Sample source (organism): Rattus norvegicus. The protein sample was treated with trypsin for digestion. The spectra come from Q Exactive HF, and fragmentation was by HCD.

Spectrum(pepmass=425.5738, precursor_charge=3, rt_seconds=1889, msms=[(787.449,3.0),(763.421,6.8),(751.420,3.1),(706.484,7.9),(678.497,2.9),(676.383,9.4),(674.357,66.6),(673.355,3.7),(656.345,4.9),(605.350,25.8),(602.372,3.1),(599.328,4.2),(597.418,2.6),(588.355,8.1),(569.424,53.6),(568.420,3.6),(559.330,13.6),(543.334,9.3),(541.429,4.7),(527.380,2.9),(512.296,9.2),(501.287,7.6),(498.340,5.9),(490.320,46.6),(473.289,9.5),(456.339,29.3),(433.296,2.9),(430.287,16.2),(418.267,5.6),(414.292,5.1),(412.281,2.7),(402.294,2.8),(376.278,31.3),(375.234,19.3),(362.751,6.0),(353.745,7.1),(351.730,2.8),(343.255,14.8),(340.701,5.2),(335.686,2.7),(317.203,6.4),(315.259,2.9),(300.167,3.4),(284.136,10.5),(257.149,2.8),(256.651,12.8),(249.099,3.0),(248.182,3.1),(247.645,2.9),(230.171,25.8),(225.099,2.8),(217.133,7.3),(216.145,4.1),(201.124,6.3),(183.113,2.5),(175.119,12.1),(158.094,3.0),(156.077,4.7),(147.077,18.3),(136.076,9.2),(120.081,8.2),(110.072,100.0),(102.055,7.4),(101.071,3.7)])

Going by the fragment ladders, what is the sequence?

The precursor ion (m/z 425.5738, charge 3+) has a neutral mass of 1273.700 Da.

y ladder, starting at 19.018 for water plus a proton, read from the C-terminus:
y1 175.119: +156.101 = R
y3 375.234: +200.115 = a gap consistent with L/I + S, or T + V
y4 512.296: +137.062 = H
y5 599.328: +87.032 = S
Step from the final y ion to the whole peptide (MH+): 675.38 = an open gap

b series, read from the N-terminus, starting from a proton (1.007):
b1 343.255: +342.248 = L/I with the terminal +229.16
b2 490.320: +147.065 = F
b3 605.350: +115.030 = D
b4 676.383: +71.033 = A
b5 763.421: +87.038 = S

Result: (tmt)-LFDASH[200.115 Da]R, incomplete where a mass is shown. L is written for L/I.

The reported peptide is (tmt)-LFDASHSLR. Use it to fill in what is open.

200.115 Da is SL, whose residues add up to 200.116.
Total: 1273.698 Da calculated, 1273.700 Da from the precursor.

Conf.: 0.99
Peak labels: Imm-H = 110.072; Imm-F = 120.081; y_1-NH3 = 158.094; y_1 = 175.119; cleaved tag = 230.171; y_4-H2O^2+ = 247.645; y_4^2+ = 256.651; y_5^2+ = 300.167; a_1 = 315.259; y_6^2+ = 335.686; b_1 = 343.255; y_3 = 375.234; b_2 = 490.320; y_4 = 512.296; y_5 = 599.328; b_3 = 605.350; b_4 = 676.383; b_5 = 763.421